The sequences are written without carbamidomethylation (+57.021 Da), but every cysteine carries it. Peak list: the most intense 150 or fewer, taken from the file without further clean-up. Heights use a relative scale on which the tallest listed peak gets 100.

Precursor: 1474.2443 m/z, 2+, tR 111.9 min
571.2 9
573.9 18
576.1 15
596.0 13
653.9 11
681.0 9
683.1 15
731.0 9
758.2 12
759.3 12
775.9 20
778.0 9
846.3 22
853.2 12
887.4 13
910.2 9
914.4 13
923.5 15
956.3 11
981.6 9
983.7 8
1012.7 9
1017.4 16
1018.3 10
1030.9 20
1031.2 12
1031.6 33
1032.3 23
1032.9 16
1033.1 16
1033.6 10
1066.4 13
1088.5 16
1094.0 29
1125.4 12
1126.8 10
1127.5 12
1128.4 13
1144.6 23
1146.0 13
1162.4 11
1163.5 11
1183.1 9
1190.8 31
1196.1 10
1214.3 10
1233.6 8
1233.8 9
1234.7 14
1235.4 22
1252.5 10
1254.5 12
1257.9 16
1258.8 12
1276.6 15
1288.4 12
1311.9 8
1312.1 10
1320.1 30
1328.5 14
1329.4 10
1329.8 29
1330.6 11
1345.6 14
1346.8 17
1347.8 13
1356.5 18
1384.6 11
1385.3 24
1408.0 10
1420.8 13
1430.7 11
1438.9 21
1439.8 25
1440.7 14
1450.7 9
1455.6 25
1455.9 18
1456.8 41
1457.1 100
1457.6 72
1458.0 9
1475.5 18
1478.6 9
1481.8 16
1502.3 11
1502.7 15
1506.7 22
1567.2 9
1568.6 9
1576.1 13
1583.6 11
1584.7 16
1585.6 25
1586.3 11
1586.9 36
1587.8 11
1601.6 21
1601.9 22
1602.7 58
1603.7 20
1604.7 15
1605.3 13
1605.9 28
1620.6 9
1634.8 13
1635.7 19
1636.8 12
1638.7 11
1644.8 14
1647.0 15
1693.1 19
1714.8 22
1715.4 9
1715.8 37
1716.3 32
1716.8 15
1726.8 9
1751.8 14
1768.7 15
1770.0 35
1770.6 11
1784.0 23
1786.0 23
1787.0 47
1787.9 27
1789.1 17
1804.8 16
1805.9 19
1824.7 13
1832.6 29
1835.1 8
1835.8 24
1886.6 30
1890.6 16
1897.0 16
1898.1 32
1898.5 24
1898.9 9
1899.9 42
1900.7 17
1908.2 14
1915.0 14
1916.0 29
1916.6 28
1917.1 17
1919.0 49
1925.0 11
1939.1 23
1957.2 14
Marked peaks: 759.3: y(7), 846.3: y(8), 1031.6: y(10), 1601.9: y(15), 1714.8: y(16), 1162.4: b(10), 1233.8: b(11), 1346.8: b(12), 1017.4: b(9)-NH3, 1329.8: b(12)-NH3, 1586.9: b(14)-NH3, 1787.0: b(16)-NH3, 1899.9: b(17)-NH3, 1144.6: y(11) or b(10)-H2O, 1456.8: b(13)-H2O or y(14)-NH3, 1786.0: y(17) or b(16)-H2O, 1018.3: b(9)-NH3 isotope, 1330.6: b(12)-NH3 isotope, 1347.8: b(12) isotope, 1587.8: b(14)-NH3 isotope, 1787.9: b(16)-NH3 isotope
First choice: YQELSTALQQAIQESLLGQSSPEDALK
Estimated probability: 0.90
Modified residues: none
Calculated monoisotopic mass: 2946.4822 Da
Error: -2.8 ppm
Residues the ladder does not order: Y1-Q10, Q13-L17, G18-Q19, S21-K27

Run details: The sample analysed here came from Rhizobium cf. leguminosarum. Conditions of this sample: material: whole cell lysate; treatment: sulfoquinovose. Enzymatic digestion was performed using trypsin. How were the spectra acquired? On LTQ Orbitrap Elite, using CID. Expect fragment mass errors of up to 0.5 m/z.